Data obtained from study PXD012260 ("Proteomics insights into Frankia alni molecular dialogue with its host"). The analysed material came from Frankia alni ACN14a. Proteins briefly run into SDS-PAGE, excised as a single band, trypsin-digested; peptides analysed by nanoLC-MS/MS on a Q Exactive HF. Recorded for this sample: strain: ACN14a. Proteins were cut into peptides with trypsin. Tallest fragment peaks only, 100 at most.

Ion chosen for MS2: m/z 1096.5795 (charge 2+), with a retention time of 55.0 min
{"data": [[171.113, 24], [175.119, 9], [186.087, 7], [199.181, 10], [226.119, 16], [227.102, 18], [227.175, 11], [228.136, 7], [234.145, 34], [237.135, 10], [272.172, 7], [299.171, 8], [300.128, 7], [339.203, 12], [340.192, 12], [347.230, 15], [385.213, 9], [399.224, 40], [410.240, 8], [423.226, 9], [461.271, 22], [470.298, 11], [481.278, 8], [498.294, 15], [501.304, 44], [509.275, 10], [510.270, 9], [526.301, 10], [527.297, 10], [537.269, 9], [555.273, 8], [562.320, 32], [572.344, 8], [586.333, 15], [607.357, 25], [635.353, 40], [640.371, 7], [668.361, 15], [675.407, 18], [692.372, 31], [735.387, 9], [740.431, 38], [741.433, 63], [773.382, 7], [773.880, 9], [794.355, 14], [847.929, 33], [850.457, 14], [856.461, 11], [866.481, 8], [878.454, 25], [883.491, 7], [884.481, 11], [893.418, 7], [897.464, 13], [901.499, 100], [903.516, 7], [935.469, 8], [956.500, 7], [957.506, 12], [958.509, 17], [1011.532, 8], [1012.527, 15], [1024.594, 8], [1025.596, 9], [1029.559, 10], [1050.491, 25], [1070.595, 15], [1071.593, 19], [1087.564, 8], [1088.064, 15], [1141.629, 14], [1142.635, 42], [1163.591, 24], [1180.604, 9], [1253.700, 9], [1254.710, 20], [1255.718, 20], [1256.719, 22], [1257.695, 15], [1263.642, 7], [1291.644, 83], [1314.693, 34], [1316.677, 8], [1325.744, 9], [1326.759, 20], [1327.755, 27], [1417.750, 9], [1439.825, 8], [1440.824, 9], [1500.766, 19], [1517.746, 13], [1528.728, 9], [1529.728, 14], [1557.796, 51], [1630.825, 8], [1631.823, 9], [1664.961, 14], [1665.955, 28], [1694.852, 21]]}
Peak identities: y2 +SK (234.145); y3 +L (347.230); y4 +N (461.271); y5 +T (562.320); y6 +L (675.407); y8 +PE (901.499); y9 +Q (1029.559); y10 +L (1142.635); y12 +GD (1314.693); y13 +W (1500.766); y14 +G (1557.796); y15 +H (1694.852); y15^2 (847.929); y16^2 +V (897.464); b2 +AV (171.113); b4 +LD (399.224); b5 +V (498.294); b6 +H (635.353); b7 +G (692.372); b8 +W (878.454); b9 +G (935.469); b10 +D (1050.491); b11 +L (1163.591); b12 +Q (1291.644); b14 +PE (1517.746); b15 +L (1630.825); y8-H2O (883.491); y8-NH3 (884.481); y9-NH3 (1012.527); a5 (470.298); a6 (607.357); a8 (850.457); a12 (1263.642); precursor-H2O^2 (1087.564); precursor-NH3^2 (1088.064); int QP (226.119); int PE (227.102); int NL (228.136); int VH (237.135); int LQP (339.203); int PELTNL (668.361); b15 13C (1631.823)
Rank 1: AVLDVHGWGDLQPELTNLSK (prob. 90%)
PTMs: none
Theoretical neutral mass: 2191.1273 Da
Intensity explained: 56%
Bond coverage: 15 of 19
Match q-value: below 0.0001
From protein: N5,N10-methylenetetrahydromethanopterin reductase-related protein (FRAAL4774, Q0RGH2)
Location: 252-271
Precursor neutral mass: 2191.144 Da
Residues whose order the peaks leave open: A1-V2, L3-D4, P13-E14, S19-K20